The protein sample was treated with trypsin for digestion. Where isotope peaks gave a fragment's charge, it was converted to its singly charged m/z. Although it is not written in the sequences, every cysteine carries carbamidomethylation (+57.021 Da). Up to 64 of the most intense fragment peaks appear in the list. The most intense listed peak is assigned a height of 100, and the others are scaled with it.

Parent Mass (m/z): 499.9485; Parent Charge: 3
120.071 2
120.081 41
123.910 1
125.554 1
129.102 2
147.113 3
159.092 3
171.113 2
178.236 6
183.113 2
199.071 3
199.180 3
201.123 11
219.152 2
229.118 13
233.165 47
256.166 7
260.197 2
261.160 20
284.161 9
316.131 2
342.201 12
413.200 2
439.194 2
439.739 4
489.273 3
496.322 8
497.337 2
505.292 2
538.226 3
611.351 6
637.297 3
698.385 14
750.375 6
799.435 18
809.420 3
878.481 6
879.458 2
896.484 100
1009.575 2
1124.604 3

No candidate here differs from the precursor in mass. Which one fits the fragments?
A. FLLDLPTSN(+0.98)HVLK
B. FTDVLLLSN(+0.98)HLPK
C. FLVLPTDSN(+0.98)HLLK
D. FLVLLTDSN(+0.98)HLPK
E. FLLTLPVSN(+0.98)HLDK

A, which is FLLDLPTSN(+0.98)HVLK. The counts of b and y ions that match are 12 for A, 1 for B, 3 for C, 2 for D and 3 for E.

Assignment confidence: 99%
Fragment matches: imm F at 120.081, y1-H2O at 129.102, y1 at 147.113, LD-CO internal at 201.123, LD internal at 229.118, a2 at 233.165, y2 at 260.197, b2 at 261.160, LLD internal at 342.201, SN(+0.98)HV internal at 439.194, y8-H2O^2 at 439.739, b4 at 489.273, y4 at 496.322, y9^2 at 505.292, PTSN(+0.98)H internal at 538.226, y5 at 611.351, PTSN(+0.98)HV internal at 637.297, y6 at 698.385, y7 at 799.435, y8-H2O at 878.481, y8-NH3 at 879.458, y8 at 896.484, y9 at 1009.575, y10 at 1124.604